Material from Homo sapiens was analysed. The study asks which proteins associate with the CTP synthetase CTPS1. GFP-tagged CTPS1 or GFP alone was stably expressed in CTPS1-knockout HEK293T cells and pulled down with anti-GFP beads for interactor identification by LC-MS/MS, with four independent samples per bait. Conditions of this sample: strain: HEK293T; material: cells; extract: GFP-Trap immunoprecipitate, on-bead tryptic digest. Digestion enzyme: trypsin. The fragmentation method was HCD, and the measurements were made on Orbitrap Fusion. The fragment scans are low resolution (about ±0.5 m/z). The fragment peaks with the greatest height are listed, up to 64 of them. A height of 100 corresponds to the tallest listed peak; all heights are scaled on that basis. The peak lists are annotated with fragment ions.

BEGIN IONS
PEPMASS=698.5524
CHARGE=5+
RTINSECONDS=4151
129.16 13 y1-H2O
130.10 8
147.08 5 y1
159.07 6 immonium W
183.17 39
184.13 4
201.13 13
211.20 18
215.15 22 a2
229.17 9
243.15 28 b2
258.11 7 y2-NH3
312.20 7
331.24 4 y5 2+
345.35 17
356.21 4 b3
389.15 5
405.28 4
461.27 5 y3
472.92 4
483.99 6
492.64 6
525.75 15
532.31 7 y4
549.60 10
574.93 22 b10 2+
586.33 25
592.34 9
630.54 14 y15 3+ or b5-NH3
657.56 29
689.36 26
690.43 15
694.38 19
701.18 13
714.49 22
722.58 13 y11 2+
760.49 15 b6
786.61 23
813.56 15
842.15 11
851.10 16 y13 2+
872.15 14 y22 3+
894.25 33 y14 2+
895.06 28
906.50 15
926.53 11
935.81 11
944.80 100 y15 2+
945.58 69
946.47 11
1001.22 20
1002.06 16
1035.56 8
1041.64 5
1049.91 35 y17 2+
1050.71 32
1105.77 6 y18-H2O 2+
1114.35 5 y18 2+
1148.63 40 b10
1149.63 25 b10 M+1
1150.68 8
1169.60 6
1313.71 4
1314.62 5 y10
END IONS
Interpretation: LEIKYIDSADLEPITSQEEPVR(+0.98)YHEAWQK
Estimated confidence: doubtful
Competing matches: LEIKYIDSADLEPITSQ(+0.98)EEPVRYHEAWQK [doubtful]; LEIKYIDSADLEPITSQEEPVRYHEAWQ(+0.98)K [doubtful]; LEIKYIDSADLEPITSQEEPVRYHEAWQK with an M+1 precursor [doubtful]